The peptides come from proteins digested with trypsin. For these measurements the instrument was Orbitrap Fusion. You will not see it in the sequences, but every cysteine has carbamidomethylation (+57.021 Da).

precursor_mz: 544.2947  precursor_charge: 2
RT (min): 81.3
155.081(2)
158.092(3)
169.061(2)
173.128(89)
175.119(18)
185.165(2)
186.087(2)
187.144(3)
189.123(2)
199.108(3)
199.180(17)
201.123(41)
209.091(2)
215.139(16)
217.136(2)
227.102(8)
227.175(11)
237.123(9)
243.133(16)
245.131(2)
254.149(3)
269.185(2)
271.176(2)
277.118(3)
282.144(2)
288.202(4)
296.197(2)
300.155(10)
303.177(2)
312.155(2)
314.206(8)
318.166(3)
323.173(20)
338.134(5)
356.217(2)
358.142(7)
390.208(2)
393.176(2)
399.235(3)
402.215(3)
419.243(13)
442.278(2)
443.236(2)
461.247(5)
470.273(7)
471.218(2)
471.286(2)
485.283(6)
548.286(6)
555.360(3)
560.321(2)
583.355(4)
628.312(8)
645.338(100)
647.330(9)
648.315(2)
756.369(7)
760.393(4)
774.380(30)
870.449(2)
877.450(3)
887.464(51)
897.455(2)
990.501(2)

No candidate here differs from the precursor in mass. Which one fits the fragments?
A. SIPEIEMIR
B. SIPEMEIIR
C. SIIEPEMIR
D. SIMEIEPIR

C, peptide SIIEPEMIR.

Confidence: 99%
Ion assignments: [(645.338, "y5"), (173.128, "a2"), (887.464, "y7"), (201.123, "b2"), (774.380, "y6"), (323.173, "y5++"), (175.119, "y1"), (199.180, "internal II-CO"), (215.139, "internal IE-CO"), (243.133, "internal IE"), (419.243, "y3"), (227.175, "internal II"), (314.206, "b3"), (227.102, "internal EP"), (628.312, "y5-NH3"), (756.369, "y6-H2O"), (358.142, "internal PEM"), (548.286, "y4"), (288.202, "y2"), (158.092, "y1-NH3"), (402.215, "y3-NH3"), (199.108, "internal EP-CO"), (271.176, "y2-NH3"), (209.091, "internal EP-H2O"), (356.217, "internal IIE"), (296.197, "b3-H2O"), (217.136, "internal MI-CO"), (245.131, "internal MI")]
Probably mixed in: RIEALTGQAAFDHLSQEGAR (4+), giving y3 303.177, b3 399.235, b4 470.273, b5 583.355, y7 760.393, y8 897.455